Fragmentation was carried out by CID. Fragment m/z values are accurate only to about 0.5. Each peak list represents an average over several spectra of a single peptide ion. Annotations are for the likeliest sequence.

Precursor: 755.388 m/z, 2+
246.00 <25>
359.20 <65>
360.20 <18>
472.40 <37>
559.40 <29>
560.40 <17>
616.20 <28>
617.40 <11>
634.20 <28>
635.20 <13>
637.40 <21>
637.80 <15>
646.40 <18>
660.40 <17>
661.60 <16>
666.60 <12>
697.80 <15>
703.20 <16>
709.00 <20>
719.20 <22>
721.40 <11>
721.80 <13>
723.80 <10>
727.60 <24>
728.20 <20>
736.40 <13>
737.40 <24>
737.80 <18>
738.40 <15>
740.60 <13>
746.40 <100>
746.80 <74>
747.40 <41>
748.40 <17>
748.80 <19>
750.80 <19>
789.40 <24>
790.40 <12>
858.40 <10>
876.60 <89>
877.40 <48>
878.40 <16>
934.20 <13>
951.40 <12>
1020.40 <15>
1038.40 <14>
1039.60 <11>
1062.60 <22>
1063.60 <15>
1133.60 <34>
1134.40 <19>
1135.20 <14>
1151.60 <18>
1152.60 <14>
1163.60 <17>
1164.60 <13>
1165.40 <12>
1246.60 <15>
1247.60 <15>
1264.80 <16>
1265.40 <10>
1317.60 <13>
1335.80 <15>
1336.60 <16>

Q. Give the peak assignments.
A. 246.00 is y2; 359.20 is y3; 360.20 is y3 iso1; 472.40 is y4; 559.40 is y5; 616.20 is b5-H2O; 634.20 is b5; 635.20 is b5 iso1; 646.40 is y11(2+); 660.40 is y6; 721.40 is b6; 746.40 is prec-H2O(2+); 789.40 is y7; 790.40 is y7 iso1; 876.60 is y8; 877.40 is y8 iso1; 951.40 is b8; 1020.40 is b9-H2O; 1038.40 is b9; 1039.60 is b9 iso1; 1062.60 is y9; 1063.60 is y9 iso1; 1133.60 is b10-H2O; 1134.40 is b10-H2O iso1; 1151.60 is b10; 1152.60 is b10 iso1; 1163.60 is y10; 1164.60 is y10 iso1; 1246.60 is b11-H2O; 1264.80 is b11; 1317.60 is b12-H2O; 1335.80 is b12

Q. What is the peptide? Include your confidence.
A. AFQTWSETSILAR
Confidence: 0.99
Next best: n/a

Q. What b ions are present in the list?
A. b5, b6, b8, b9, b10, b11 and b12.

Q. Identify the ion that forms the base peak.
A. Peak at m/z 746.40, assigned prec-H2O(2+): the whole peptide after loss of water.